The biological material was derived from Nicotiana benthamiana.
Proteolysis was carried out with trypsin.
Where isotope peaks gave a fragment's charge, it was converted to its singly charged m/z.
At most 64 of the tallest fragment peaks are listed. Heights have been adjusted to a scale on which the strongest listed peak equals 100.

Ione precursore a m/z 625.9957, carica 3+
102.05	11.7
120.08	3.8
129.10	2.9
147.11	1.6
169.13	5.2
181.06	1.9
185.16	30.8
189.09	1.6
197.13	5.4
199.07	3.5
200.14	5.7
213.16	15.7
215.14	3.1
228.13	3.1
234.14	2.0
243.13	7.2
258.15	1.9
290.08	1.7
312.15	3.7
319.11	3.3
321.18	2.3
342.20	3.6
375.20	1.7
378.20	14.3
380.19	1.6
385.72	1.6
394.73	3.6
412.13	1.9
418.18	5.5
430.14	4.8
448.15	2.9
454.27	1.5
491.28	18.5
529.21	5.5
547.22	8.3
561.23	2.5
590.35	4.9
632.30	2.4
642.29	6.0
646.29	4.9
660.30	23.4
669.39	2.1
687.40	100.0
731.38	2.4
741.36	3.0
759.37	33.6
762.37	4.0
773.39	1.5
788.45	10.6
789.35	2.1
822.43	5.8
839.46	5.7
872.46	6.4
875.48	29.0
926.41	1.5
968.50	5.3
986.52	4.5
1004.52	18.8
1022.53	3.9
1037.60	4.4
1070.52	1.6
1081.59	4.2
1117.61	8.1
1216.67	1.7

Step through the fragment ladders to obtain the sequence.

The precursor ion at m/z 625.9957 carries charge 3+, so its neutral mass is 1874.965 Da.

From a start of water plus a proton (19.018), the y ions read from the C-terminal end:
y1 147.11: +128.09 = K
y2 234.14: +87.03 = S
y3 321.18: +87.04 = S
y4 378.20: +57.02 = G
y5 491.28: +113.08 = L/I
y6 590.35: +99.07 = V
y7 687.40: +97.05 = P
y8 788.45: +101.05 = T
y9 875.48: +87.03 = S
y10 1004.52: +129.04 = E
y11 1117.61: +113.09 = L/I
y12 1216.67: +99.06 = V
Last y -> MH+ (whole peptide): 659.30 = unidentified residues

Starting from a proton (1.007), the b series reads from the N-terminus:
b2 213.16: +212.15 = possibly L/I + V
b3 342.20: +129.04 = E
b ion 660.30: +318.10 = unidentified residues
b ion 759.37: +99.07 = V
b ion 872.46: +113.09 = L/I

These singly charged ions give only part of the sequence: [212.15]E[318.10]VLESTPVLGSSK. Leu and Ile weigh the same, so both are written L.

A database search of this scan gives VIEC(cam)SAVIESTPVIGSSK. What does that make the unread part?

- VI: calculated 212.152, observed 212.15
- C(cam)SA: calculated 318.100, observed 318.10
The peptide's calculated mass is 1874.966 Da.

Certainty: 99%
Fragment matches:
687.40: y_7
759.37: b_7
185.16: a_2
875.48: y_9
660.30: b_6
1004.52: y_10
491.28: y_5
213.16: b_2
378.20: y_4
102.05: E immonium
788.45: y_8
1117.61: y_11
243.13: internal-IE
872.46: b_8
642.29: b_6-H2O
418.18: internal-C(cam)SAV
197.13: internal-PV
169.13: internal-PV-CO
590.35: y_6
986.52: y_10-H2O
394.73: y_8++
342.20: b_3
319.11: internal-C(cam)SA
215.14: internal-IE-CO
741.36: b_7-H2O
129.10: y_1-H2O
448.15: internal-EC(cam)SA
731.38: a_7
632.30: a_6
321.18: y_3
669.39: y_7-H2O
234.14: y_2
258.15: internal-SAV
290.08: internal-EC(cam)
1216.67: y_12
189.09: internal-ST
385.72: y_8-H2O++
147.11: y_1
1070.52: b_10-H2O
454.27: internal-PVIGS